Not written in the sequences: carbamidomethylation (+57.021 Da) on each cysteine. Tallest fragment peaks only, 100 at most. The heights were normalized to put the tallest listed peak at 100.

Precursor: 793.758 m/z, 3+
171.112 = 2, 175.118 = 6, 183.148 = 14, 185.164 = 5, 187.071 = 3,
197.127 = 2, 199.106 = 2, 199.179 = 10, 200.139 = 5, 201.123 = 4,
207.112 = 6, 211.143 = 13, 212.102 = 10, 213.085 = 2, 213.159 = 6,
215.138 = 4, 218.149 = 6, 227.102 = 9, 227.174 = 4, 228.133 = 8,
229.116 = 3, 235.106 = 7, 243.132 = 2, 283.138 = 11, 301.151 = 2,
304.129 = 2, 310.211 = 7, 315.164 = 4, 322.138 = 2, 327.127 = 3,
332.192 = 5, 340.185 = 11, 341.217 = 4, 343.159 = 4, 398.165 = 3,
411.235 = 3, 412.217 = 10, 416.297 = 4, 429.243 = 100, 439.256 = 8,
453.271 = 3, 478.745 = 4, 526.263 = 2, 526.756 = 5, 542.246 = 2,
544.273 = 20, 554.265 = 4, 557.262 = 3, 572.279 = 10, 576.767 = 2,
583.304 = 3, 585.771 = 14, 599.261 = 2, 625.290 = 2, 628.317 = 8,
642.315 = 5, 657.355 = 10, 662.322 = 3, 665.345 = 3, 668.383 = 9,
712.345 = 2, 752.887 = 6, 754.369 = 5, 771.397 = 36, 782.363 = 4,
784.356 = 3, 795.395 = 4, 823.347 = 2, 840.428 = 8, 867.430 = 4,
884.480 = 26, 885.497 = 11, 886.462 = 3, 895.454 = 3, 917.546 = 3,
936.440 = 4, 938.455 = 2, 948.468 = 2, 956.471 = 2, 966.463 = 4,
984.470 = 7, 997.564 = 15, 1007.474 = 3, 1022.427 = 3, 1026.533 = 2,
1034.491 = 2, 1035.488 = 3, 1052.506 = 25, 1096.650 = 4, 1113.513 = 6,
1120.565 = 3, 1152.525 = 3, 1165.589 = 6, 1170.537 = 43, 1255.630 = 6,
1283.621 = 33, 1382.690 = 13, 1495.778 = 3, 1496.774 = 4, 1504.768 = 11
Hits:
1. YALSHPDTVEGLVLINIDPNAK (prob. 98%)
Modifications: none
Molecular formula: C107H171N27O34
Backbone bonds with an ion: 15 of 21
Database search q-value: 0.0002
Measured neutral mass: 2378.252 Da
Interpreted peaks: int(GL) 171.11 | int(LV-CO) 185.16 | int(EG) 187.07 | int(LI-CO) 199.18 | y2-H2O 200.14 | y2-NH3 201.12 | a2 207.11 | int(PN) 212.10 | int(PD) 213.09 | int(LV) 213.16 | y2 218.15 | int(LI) 227.17 | int(IN) 228.13 | int(VE) 229.12 | b2 235.11 | int(PNA) 283.14 | y3-NH3 315.16 | int(DPN) 327.13 | y3 332.19 | int(LIN) 341.22 | int(NID) 343.16 | int(DPNA) 398.17 | y4-H2O 411.24 | y4-NH3 412.22 | y4 429.24 | y5-H2O 526.26 | int(PDTVE) 542.25 | y5 544.27 | b5-H2O 554.27 | b10 2+ 557.26 | b5 572.28 | b11-H2O 2+ 576.77 | b11 2+ 585.77 | int(PDTVEG) 599.26 | b12 2+ 642.32 | y6 657.36 | y7-NH3 754.37 | y7 771.40 | b7 784.36 | y8 884.48 | b9-H2O 966.46 | b9 984.47 | y9 997.56 | b10 1113.51 | b11-H2O 1152.53 | b11 1170.54 | a12 1255.63 | b12 1283.62 | b13 1382.69 | b14 1495.78 | b14 13C 1496.77

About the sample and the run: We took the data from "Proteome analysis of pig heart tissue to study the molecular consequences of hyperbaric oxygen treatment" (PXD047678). The biological source of the sample is Sus scrofa domesticus. The sample: material: heart tissue (left ventricle); treatment: control (normobaric ventilation); extract: Triton X-100 insoluble pellet (myofilaments). Enzyme: trypsin. Instrument and fragmentation method: Q Exactive, HCD.